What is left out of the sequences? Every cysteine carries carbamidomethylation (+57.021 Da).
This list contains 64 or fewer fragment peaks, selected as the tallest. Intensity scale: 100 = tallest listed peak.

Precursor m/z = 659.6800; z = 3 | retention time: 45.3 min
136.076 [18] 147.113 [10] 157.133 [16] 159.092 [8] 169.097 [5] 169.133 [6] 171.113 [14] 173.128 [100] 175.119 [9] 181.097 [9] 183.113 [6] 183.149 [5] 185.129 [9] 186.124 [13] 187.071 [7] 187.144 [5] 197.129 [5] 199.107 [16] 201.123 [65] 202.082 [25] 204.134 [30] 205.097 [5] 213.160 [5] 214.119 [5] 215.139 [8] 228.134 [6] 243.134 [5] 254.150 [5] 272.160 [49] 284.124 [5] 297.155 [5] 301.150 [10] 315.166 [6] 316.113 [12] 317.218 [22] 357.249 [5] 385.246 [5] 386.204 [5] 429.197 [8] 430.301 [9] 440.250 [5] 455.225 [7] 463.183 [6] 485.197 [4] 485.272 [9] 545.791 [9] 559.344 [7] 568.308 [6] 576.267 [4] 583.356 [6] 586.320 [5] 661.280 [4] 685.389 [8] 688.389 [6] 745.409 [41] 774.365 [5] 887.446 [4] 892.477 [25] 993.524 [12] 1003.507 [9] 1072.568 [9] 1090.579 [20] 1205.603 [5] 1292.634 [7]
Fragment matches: 147.113 y1+ | 204.134 y2+ | 317.218 y3+ | 430.301 y4+ | 559.344 y5+ | 688.389 y6+ | 745.409 y7+ | 892.477 y8+ | 993.524 y9+ | 1090.579 y10+ | 545.791 y10++ | 1205.603 y11+ | 1292.634 y12+ | 201.123 b2+ | 272.160 b3+ | 385.246 b4+ | 586.320 b6+ | 685.389 b7+ | 887.446 b9+ | 186.124 y2-H2O+ | 1072.568 y10-H2O+ | 183.113 b2-H2O+ | 254.150 b3-H2O+ | 568.308 b6-H2O+ | 173.128 a2+ | 357.249 a4+ | 157.133 internal-AI-CO | 171.113 internal-VA | 181.097 internal-PT-H2O | 185.129 internal-AI | 187.071 internal-GE | 199.107 internal-PT | 202.082 internal-SN | 205.097 internal-FG | 214.119 internal-NV | 215.139 internal-EI-CO | 243.134 internal-EI | 297.155 internal-ISN-H2O | 301.150 internal-SNV | 315.166 internal-ISN | 316.113 internal-GEE | 386.204 internal-AISN | 429.197 internal-GEEI | 463.183 internal-FGEE | 661.280 internal-PTFGEE
Potential peptides:
  TVAISNVSDPTFGEEILGK (confidence 99%)
Mods: none; Error: +4.0 ppm; Explained intensity: 84%; Cleavages seen: 16 of 18; Order not fixed by the main ion series: T1-V2, S5-N6

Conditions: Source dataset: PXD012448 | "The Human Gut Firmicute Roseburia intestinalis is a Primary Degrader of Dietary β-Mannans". Sample from Roseburia intestinalis L1-82. Experimental condition: strain: L1-82; genome: PRJNA30005; medium: YCFA with 0.5% acetylated galactoglucomannan; time: mid-exponential phase. Cleavage enzyme: trypsin. Mass spectrometer: Q Exactive. Fragmentation method: HCD.